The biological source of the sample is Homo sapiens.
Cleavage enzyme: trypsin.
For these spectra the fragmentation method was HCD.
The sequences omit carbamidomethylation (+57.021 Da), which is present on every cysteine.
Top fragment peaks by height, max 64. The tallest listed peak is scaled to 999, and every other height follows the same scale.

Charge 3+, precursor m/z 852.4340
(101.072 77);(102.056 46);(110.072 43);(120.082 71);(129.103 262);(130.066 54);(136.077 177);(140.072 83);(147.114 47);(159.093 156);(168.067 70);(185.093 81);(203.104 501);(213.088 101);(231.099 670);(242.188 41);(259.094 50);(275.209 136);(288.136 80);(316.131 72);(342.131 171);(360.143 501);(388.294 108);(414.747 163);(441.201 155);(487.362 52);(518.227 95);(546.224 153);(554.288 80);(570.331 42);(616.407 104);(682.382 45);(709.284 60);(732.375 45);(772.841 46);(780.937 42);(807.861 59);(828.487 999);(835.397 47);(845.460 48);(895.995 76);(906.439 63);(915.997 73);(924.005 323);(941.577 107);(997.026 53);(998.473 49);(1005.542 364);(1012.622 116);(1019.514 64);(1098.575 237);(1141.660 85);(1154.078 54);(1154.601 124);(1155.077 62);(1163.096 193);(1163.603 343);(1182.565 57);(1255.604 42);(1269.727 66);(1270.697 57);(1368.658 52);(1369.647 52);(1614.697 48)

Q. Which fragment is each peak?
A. 147.114 -> y1 +K, 275.209 -> y2 +K, 388.294 -> y3 +I, 487.362 -> y4 +V, 616.407 -> y5 +E, 828.487 -> y7 +PD, 414.747 -> y7^2+, 941.577 -> y8 +I, 1141.660 -> y10 +EA, 780.937 -> y13^2+ +YKQ, 924.005 -> y16^2+ +GTQ, 1005.542 -> y17^2+ +Y, 1098.575 -> y18^2+ +W, 1163.096 -> y19^2+ +E, 231.099 -> b2 +TE, 360.143 -> b3 +E, 546.224 -> b4 +W, 709.284 -> b5 +Y, 807.861 -> b13^2+, 129.103 -> y1-18, 997.026 -> y17-17^2+, 213.088 -> b2-18, 342.131 -> b3-18, 203.104 -> a2, 518.227 -> a4, 242.188 -> int(IK), 259.094 -> int(EE), 288.136 -> int(EW-28), 316.131 -> int(EW), 441.201 -> int(PDEV), 554.288 -> int(PDEVI), 682.382 -> int(PDEVIK), 101.072 -> imm(Q), 102.056 -> imm(E), 136.077 -> imm(Y), 159.093 -> imm(W), 1163.603 -> y19^2+ isotope

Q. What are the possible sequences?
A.
  TEEWYGTQYKQEAIPDEVIKK: 0.99

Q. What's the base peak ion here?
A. The ion y7 gives the peak at m/z 828.487; it corresponds to the last 7 residues (PDEVIKK), charge 1+.